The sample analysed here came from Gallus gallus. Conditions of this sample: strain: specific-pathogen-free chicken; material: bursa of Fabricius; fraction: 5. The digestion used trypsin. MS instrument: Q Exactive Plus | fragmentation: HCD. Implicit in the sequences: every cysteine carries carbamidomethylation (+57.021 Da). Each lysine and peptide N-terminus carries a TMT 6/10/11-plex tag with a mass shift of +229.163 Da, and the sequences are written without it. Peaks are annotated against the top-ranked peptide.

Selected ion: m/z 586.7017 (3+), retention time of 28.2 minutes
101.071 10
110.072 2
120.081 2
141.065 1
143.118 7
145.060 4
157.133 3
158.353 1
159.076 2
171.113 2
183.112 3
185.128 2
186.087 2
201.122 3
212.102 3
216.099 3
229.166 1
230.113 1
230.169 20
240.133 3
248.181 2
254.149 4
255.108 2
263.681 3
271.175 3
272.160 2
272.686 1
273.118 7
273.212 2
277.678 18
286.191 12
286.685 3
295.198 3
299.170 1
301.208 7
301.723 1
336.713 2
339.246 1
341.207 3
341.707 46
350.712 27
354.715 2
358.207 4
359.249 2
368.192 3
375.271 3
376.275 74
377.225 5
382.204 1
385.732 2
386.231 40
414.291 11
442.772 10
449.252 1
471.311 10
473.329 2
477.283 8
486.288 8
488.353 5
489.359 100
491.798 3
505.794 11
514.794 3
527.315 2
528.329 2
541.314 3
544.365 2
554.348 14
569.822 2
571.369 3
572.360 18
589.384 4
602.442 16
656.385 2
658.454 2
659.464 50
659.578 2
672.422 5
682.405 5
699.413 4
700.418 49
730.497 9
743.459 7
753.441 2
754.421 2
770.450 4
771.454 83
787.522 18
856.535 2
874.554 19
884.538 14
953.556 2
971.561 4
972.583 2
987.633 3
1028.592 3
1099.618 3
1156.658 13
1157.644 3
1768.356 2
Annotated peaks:
376.275  y1 +K
489.359  y2 +L
602.442  y3 +I
301.723  y3++
659.464  y4 +G
730.497  y5 +A
787.522  y6 +G
874.554  y7 +S
987.633  y8 +L
301.208  b1 +A
414.291  b2 +I
471.311  b3 +G
572.360  b4 +T
700.418  b5 +Q
771.454  b6 +A
884.538  b7 +L
971.561  b8 +S
1028.592  b9 +G
1099.618  b10 +A
1156.658  b11 +G
359.249  y1-NH3
856.535  y7-H2O
554.348  b4-H2O
682.405  b5-H2O
753.441  b6-H2O
754.421  b6-NH3
953.556  b8-H2O
273.212  a1
544.365  a4
672.422  a5
743.459  a6
141.065  GT-H2O internal
143.118  IG-CO internal
145.060  SG internal
157.133  AL-CO internal
159.076  GT internal
171.113  IG internal
183.112  LS-H2O internal
185.128  AL internal
186.087  GAG internal
201.122  LS internal
212.102  TQ-H2O internal
216.099  SGA internal
230.113  TQ internal
254.149  IGT-H2O internal
272.160  IGT internal
273.118  SGAG internal
299.170  GAGI internal
101.071  imm Q
230.169  intact tag
Plausible peptides:
1. AIGTQALSGAGILK (confident, 99%)
Modified residues: only the fixed ones
Mass error: +0.9 ppm
Matched intensity: 69%
Cleavages seen: 13 of 13
Protein match: Sorting nexin-1 (SNX1, A0A1L1S0C5)
Location: 265-278
Precursor neutral mass: 1757.083 Da
Order taken from the database: none